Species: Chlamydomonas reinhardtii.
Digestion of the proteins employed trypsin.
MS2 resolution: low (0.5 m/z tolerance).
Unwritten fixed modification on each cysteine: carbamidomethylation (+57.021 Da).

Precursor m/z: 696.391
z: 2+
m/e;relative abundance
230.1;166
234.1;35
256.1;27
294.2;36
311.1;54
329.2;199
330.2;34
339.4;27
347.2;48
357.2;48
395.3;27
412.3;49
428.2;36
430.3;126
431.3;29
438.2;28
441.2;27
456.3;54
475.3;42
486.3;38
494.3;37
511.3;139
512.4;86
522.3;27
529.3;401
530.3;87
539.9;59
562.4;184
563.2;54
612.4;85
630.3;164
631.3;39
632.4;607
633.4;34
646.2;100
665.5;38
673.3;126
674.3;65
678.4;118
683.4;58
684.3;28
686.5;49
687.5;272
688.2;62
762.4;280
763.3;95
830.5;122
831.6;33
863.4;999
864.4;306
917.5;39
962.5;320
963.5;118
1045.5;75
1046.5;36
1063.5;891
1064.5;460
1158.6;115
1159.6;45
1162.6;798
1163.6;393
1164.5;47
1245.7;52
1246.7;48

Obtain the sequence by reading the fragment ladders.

From precursor m/z 696.391 and charge 2+, the neutral mass comes to 1390.767 Da.

y series | from C-terminus | start H2O + H+ (19.018):
y2 234.1: +215.1 = a gap that could be K/Q + S, or N + T
y3 347.2: +113.1 = L/I
y4 475.3: +128.1 = K/Q
y5 562.4: +87.1 = S
y7 762.4: +200.0 = a gap that could be A + E, or L/I + S, or T + V
y8 863.4: +101.0 = T
y9 962.5: +99.1 = V
y10 1063.5: +101.0 = T
y11 1162.6: +99.1 = V
Last y ion to whole peptide (MH+): 229.2 = a gap that could be D + N, or K/Q + T

b ladder from the N-terminus, baseline proton = 1.007:
b2 230.1: +229.1 = a gap that could be D + N, or K/Q + T
b3 329.2: +99.1 = V
b4 430.3: +101.1 = T
b5 529.3: +99.0 = V
b6 630.3: +101.0 = T
b8 830.5: +200.2 = a gap that could be A + E, or L/I + S, or T + V
b9 917.5: +87.0 = S
b11 1158.6: +241.1 = a gap that could be K/Q + L/I
b12 1245.7: +87.1 = S
Last b ion to MH+ minus water: 128.1 = K/Q

Putting the steps together: <229.1>VTVT<200.2>S(K/Q)LS(K/Q). This is not a full sequence. L is written for L/I.

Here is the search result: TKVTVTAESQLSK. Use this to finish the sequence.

229.1 Da is TK, whose residues add up to 229.143.
200.2 Da is AE, whose residues add up to 200.080.
Whole peptide: calculated 1390.767 Da, measured 1390.767.

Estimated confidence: 0.99
Peak identities:
- 234.1: y2
- 347.2: y3
- 475.3: y4
- 562.4: y5
- 762.4: y7
- 863.4: y8
- 962.5: y9
- 1063.5: y10
- 1162.6: y11
- 646.2: y12^2
- 230.1: b2
- 329.2: b3
- 430.3: b4
- 529.3: b5
- 630.3: b6
- 830.5: b8
- 917.5: b9
- 1158.6: b11
- 1245.7: b12
- 673.3: y6-H2O
- 311.1: b3-H2O
- 412.3: b4-H2O
- 511.3: b5-H2O
- 612.4: b6-H2O
- 683.4: b7-H2O
- 687.5: p-H2O^2
- 431.3: b4+i
- 530.3: b5+i
- 563.2: y5+i
- 631.3: b6+i
- 763.3: y7+i
- 831.6: b8+i
- 864.4: y8+i
- 963.5: y9+i
- 1064.5: y10+i
- 1159.6: b11+i
- 1163.6: y11+i
- 1246.7: b12+i